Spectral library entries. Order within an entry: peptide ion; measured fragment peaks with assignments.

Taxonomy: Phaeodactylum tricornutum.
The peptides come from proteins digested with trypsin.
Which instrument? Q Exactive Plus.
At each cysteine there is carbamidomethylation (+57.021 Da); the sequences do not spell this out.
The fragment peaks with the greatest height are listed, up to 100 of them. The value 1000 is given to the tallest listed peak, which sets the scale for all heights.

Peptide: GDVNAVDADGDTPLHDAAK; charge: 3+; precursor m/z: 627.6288
#1 130.086 223 = y1-NH3+
#2 133.061 126
#3 136.075 463
#4 141.065 199
#5 143.118 582
#6 145.060 152 = a2+
#7 147.112 418 = y1+
#8 158.092 410
#9 159.076 327
#10 169.097 219
#11 171.076 105
#12 171.112 279
#13 173.056 249 = b2+
#14 173.091 97
#15 173.128 114
#16 175.118 341
#17 185.092 113
#18 186.087 542
#19 186.124 98
#20 187.071 377
#21 187.107 258
#22 187.144 127
#23 193.096 121
#24 199.107 105
#25 200.139 118 = y2-H2O+
#26 201.123 369 = y2-NH3+
#27 212.102 118
#28 214.118 394
#29 215.102 362
#30 215.138 144
#31 218.150 151 = y2+
#32 226.119 231
#33 230.076 107
#34 234.123 107
#35 240.133 296
#36 243.131 205
#37 244.128 175 = a3+
#38 254.113 112 = b3-H2O+
#39 258.143 170
#40 268.128 209
#41 272.123 193 = b3+
#42 285.154 430 = internal VNA
#43 286.138 300 = internal AVD
#44 288.082 159 = internal DGD
#45 289.185 241 = y3+
#46 301.150 176
#47 302.098 130 = internal DAD
#48 329.190 153
#49 339.205 190
#50 341.109 106
#51 341.146 103
#52 358.134 190
#53 369.139 102 = b4-NH3+
#54 376.208 146 = y7++
#55 395.165 113 = internal HDAA
#56 404.212 288 = y4+
#57 412.182 119
#58 426.731 138 = y8++
#59 440.178 134 = b5-NH3+
#60 457.201 176 = b5+
#61 463.232 156 = internal PLHD
#62 490.240 114
#63 511.250 98
#64 533.237 111
#65 534.253 119
#66 541.273 494 = y5+
#67 570.269 265 = y11++
#68 605.300 179 = internal PLHDAA
#69 605.787 200 = y12++
#70 606.286 378
#71 624.383 239
#72 641.312 133
#73 649.829 147
#74 663.299 323 = y13++
#75 681.827 137
#76 688.383 299
#77 696.295 95
#78 705.355 165
#79 706.357 257
#80 712.835 182 = y14++
#81 736.331 136
#82 748.355 110 = y15++
#83 751.408 1000 = y7+
#84 776.384 118
#85 777.383 122
#86 807.360 104
#87 812.326 94
#88 852.458 377 = y8+
#89 878.394 105
#90 880.421 128
#91 922.392 147
#92 967.475 131 = y9+
#93 1006.490 97 = y10-H2O+
#94 1010.486 97
#95 1024.503 499 = y10+
#96 1041.536 96
#97 1139.530 371 = y11+
#98 1210.567 153 = y12+
#99 1307.580 96 = y13-H2O+
#100 1325.592 309 = y13+
Confidence in the match: almost certain

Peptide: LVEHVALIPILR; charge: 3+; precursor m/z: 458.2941
#1 99.484 36
#2 101.071 66
#3 102.055 13 = Imm-E
#4 110.071 119 = Imm-H
#5 113.071 13
#6 115.086 16
#7 116.071 17
#8 120.080 170
#9 129.102 103
#10 130.064 19
#11 130.086 35
#12 136.075 100
#13 143.117 48 = internal VA-CO
#14 147.112 50
#15 156.112 19
#16 157.108 14 = y1-H2O+
#17 157.133 43 = internal AL-CO
#18 158.091 57 = y1-NH3+
#19 159.091 66
#20 159.112 121
#21 171.112 20 = internal VA
#22 175.118 353 = y1+
#23 183.112 21
#24 183.148 181 = internal IP-CO
#25 185.127 53 = internal AL
#26 185.164 50 = a2+
#27 187.107 18
#28 193.096 21
#29 197.128 13
#30 199.143 14
#31 199.180 36 = internal LI-CO
#32 200.138 51
#33 201.122 34 = internal VE-CO
#34 209.139 34 = internal HV-CO
#35 211.143 110 = internal IP
#36 213.158 16 = b2+
#37 215.138 15
#38 221.102 14
#39 227.174 40 = internal LI
#40 228.133 102
#41 229.117 13 = internal VE
#42 237.134 18 = internal HV
#43 244.165 46
#44 249.097 45 = internal EH-H2O
#45 249.672 283 = y4++
#46 267.108 102 = internal EH
#47 270.105 20
#48 271.174 88 = y2-NH3+
#49 284.195 18 = internal VAL
#50 288.201 163 = y2+
#51 290.160 16
#52 298.211 33 = internal ALI
#53 299.169 14
#54 308.169 20 = internal HVA
#55 311.190 14
#56 322.186 18
#57 323.150 20
#58 324.227 14 = internal LIP
#59 341.216 55
#60 364.680 52
#61 366.176 98 = internal VEH
#62 384.259 15 = y3-NH3+
#63 391.192 18
#64 394.169 21
#65 395.231 18
#66 401.285 201 = y3+
#67 412.250 51
#68 437.211 45 = internal EHVA
#69 451.263 33 = a4+
#70 465.245 18 = internal VEHV
#71 478.223 21
#72 479.262 115 = b4+
#73 480.324 16 = y4-H2O+
#74 481.313 107 = y4-NH3+
#75 498.338 1000 = y4+
#76 508.312 13
#77 525.336 35
#78 535.244 149
#79 536.278 20
#80 550.314 53
#81 564.272 31
#82 578.328 161 = b5+
#83 611.419 41 = y5+
#84 612.367 13
#85 615.272 17
#86 621.367 36 = a6+
#87 631.304 14
#88 646.274 44
#89 649.363 351 = b6+
#90 663.285 14
#91 663.380 43
#92 724.503 18 = y6+
#93 728.357 99
#94 734.336 40
#95 734.443 48
#96 762.447 166 = b7+
#97 795.544 62 = y7+
#98 796.536 16
#99 894.609 41 = y8+
#100 895.596 13
Confidence in the match: almost certain